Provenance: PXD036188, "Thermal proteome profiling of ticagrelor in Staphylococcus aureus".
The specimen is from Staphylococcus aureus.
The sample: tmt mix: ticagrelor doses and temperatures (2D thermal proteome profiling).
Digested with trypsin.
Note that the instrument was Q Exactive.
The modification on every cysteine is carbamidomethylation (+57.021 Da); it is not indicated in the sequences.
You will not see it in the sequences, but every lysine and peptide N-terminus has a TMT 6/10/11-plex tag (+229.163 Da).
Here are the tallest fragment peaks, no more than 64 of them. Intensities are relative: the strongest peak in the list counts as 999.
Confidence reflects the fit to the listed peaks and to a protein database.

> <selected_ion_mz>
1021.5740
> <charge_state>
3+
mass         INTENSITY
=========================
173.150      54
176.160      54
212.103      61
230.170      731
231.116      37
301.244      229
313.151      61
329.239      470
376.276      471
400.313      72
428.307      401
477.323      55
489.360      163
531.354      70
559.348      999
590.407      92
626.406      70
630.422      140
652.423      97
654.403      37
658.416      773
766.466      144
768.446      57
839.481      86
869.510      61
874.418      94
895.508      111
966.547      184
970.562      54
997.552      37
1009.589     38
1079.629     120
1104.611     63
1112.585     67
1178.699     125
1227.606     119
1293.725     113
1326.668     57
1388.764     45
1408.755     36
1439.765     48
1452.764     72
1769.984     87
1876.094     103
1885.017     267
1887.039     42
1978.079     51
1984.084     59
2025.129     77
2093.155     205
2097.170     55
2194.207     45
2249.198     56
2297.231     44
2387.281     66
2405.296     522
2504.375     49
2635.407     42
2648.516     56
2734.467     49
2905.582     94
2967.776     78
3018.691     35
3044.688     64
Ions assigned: 376.276 y1 | 489.360 y2 | 652.423 y3 | 766.466 y4 | 895.508 y5 | 966.547 y6 | 1079.629 y7 | 1178.699 y8 | 1293.725 y9 | 1408.755 y10 | 2093.155 y14 | 2194.207 y15 | 2405.296 y17 | 2504.375 y18 | 2635.407 y19 | 2734.467 y20 | 329.239 b1 | 428.307 b2 | 559.348 b3 | 658.416 b4 | 869.510 b6 | 970.562 b7 | 1769.984 b12 | 1885.017 b13 | 1984.084 b14 | 2097.170 b15 | 2297.231 b17 | 1978.079 y13-H2O | 2387.281 y17-H2O | 301.244 a1 | 400.313 a2 | 531.354 a3 | 630.422 a4 | 212.103 int. PN | 231.116 int. VM | 313.151 int. PNT | 230.170 cleaved tag
Proposed sequence: VVMVPNTPTEKDDVIAENYLK
Probability: 0.99
Also possible: none in contention
Modifications: only the fixed ones | Formula: C129[13C]12H231N28[15N]3O41S | Calculated monoisotopic mass: 3061.6978 Da | Share of listed intensity explained: 81% | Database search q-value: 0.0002 | Precursor neutral mass: 3061.700 Da | Residues whose order the peaks leave open: P5-N6, P8-K11